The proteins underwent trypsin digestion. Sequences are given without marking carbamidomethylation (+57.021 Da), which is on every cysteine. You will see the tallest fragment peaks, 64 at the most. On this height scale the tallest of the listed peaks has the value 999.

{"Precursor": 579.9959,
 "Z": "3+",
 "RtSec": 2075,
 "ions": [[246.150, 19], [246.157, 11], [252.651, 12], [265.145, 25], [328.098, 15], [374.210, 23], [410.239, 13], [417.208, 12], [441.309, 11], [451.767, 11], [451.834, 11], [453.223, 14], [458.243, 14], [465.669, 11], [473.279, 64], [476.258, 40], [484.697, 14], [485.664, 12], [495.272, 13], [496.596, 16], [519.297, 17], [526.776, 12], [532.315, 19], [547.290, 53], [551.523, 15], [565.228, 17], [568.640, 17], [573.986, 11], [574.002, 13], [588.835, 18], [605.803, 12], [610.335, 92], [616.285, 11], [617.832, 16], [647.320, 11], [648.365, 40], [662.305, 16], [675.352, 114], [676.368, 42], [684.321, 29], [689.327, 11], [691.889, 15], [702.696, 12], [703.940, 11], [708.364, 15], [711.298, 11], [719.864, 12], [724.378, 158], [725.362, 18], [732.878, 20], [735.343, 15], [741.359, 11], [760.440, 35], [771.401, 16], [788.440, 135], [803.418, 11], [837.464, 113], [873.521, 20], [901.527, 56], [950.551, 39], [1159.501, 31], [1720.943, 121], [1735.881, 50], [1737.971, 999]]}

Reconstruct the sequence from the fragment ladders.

The precursor ion at m/z 579.9959 carries charge 3+, so its neutral mass is 1736.966 Da.

Stepping through the y ions from the C-terminus, beginning from water plus a proton (19.018):
y2 246.157: +227.139 = possibly A + R, or L/I + N, or Q + V
y3 374.210: +128.053 = Q
y4 473.279: +99.069 = V
y5 610.335: +137.056 = H
y6 724.378: +114.043 = N
y7 837.464: +113.086 = L/I
y8 950.551: +113.087 = L/I
Step from the final y ion to the whole peptide (MH+): 787.42 = an unresolved gap

b-ion series, N-terminus onward, starting at 1.007 (a proton):
b 476.258: +475.251 = an unresolved gap
b 547.290: +71.032 = A
b 675.352: +128.062 = Q
b 788.440: +113.088 = L/I
b 901.527: +113.087 = L/I

Partial sequence: [475.251 Da]AQLLLNHVQ[227.139 Da]. Leu and Ile weigh the same, so both are written L.

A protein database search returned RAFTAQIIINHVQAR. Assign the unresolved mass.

RAFT weighs 475.254, for the gap of 475.251.
AR weighs 227.138, for the gap of 227.139.
Its calculated mass is 1736.980 Da, and the precursor gives 1736.966.

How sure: very high
Explained peaks: y2 = 246.157, y3 = 374.210, y4 = 473.279, y5 = 610.335, y6 = 724.378, y7 = 837.464, y8 = 950.551, y9(2+) = 532.315, b4 = 476.258, b5 = 547.290, b6 = 675.352, b7 = 788.440, b8 = 901.527, b4-H2O = 458.243, b5-H2O(2+) = 265.145, b7-NH3 = 771.401, a5 = 519.297, a7 = 760.440, a8 = 873.521, parent-H2O(3+) = 574.002, parent = 1737.971